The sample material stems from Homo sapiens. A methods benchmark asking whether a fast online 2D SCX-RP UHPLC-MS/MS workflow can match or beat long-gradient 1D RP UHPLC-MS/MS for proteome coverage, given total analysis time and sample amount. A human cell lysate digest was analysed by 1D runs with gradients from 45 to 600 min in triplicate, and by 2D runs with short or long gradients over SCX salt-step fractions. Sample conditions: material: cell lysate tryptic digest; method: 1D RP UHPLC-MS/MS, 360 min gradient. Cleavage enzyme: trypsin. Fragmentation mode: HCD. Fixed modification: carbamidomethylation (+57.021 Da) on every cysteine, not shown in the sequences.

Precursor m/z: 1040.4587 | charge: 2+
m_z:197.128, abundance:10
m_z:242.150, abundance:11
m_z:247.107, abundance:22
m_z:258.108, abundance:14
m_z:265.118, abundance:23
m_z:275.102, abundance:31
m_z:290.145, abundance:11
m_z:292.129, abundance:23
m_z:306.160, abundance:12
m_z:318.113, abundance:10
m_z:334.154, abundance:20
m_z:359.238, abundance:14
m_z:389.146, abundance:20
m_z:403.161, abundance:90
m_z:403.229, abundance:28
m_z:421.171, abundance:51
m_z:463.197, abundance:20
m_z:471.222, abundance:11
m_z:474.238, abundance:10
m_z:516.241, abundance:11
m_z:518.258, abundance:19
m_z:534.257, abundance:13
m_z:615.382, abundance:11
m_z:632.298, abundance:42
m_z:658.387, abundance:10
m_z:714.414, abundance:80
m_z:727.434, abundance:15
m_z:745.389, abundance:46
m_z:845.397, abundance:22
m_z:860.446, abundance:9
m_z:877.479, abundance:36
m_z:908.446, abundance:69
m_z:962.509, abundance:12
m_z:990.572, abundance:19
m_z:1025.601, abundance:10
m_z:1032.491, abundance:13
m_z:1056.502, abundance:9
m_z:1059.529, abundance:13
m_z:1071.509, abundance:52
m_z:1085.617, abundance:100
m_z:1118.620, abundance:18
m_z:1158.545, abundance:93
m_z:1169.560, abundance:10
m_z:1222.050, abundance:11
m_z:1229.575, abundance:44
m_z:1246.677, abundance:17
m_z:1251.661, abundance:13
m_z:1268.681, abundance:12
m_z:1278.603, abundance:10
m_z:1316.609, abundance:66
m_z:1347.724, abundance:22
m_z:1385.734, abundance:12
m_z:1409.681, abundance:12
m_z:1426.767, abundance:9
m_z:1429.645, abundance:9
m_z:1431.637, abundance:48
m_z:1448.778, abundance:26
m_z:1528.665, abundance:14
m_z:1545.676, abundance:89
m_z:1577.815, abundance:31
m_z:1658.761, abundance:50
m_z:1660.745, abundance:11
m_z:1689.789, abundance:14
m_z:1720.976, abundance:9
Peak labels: 242.150 QL internal | 265.118 a2 | 275.102 b2-H2O | 290.145 y2 | 292.129 YQ internal | 403.161 b3-H2O | 403.229 y3 | 421.171 b3 | 471.222 QLND internal | 516.241 b4-H2O | 518.258 y4 | 534.257 b4 | 632.298 y5 | 745.389 y6 | 908.446 y7 | 1071.509 y8 | 1158.545 y9 | 1229.575 y10 | 1316.609 y11 | 1431.637 y12 | 1528.665 y13-NH3 | 1545.676 y13 | 1658.761 y14
Top candidate: EYQLNDSASYYLNDLDR with an M+1 precursor (confidence 90%)
Modified residues: none
Formula: C90H131N23O34
Monoisotopic mass: 2077.9229 Da
Share of listed intensity explained: 55%
Protein match: Guanine nucleotide-binding protein G(i) subunit alpha-3 (GNAI3, P08754)